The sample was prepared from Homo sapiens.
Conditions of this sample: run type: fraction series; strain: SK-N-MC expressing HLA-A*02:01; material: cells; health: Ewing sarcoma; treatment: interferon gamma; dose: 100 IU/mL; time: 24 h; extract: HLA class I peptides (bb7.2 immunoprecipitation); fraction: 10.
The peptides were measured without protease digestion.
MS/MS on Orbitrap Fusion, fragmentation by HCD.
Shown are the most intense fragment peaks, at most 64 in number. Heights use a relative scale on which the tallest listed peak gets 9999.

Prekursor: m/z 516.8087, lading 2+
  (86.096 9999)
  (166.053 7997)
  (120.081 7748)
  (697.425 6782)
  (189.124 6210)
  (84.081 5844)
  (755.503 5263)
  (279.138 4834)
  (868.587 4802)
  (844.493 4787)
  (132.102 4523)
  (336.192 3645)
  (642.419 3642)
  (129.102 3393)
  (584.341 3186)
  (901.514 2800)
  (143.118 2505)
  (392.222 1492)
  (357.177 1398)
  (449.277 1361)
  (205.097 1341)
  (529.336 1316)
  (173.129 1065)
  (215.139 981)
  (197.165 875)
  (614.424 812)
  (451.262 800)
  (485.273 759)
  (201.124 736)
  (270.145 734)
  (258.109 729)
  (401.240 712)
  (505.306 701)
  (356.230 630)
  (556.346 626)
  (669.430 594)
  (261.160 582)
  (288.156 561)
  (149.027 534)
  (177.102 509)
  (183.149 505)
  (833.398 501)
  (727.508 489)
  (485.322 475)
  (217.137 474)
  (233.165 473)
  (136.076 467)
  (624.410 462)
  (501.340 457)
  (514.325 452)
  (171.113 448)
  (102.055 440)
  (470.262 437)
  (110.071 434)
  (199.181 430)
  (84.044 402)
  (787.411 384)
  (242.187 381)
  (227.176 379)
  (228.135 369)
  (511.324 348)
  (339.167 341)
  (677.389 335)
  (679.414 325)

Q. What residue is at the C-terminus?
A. L/I, leucine or isoleucine.

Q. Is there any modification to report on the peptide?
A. Negative.

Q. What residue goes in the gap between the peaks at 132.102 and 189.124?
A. The difference is 57.022, which corresponds to glycine (G), residue mass 57.021.

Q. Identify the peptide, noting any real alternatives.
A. KVQEVIFGL
Certainty: secure

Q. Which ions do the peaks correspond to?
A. 86.096 imm. L/I; 120.081 imm. F; 697.425 b(6); 189.124 y(2); 84.081 imm. K-NH3; 844.493 b(7); 132.102 y(1); 336.192 y(3); 584.341 b(5); 901.514 b(8); 357.177 int. VQE; 449.277 y(4); 205.097 int. FG; 451.262 b(8)(2+); 485.273 b(4); 258.109 int. QE; 356.230 b(3); 556.346 a(5); 669.430 a(6); 261.160 int. IF; 177.102 int. FG-CO; 233.165 int. IF-CO; 171.113 y(2)-H2O; 102.055 imm. E; 470.262 int. QEVI; 84.044 imm. E-H2O; 228.135 int. VQ; 339.167 int. VQE-H2O; 677.389 y(6); 679.414 b(6)-H2O
Further peaks fit a co-eluting peptide: KLSSLIILM[Oxidation], 2+, precursor 517.32. Ions: 166.053 y(1); 242.187 b(2); 279.138 y(2); 392.222 y(3); 505.306 y(4); 529.336 b(5); 642.419 b(6); 755.503 b(7); 868.587 b(8)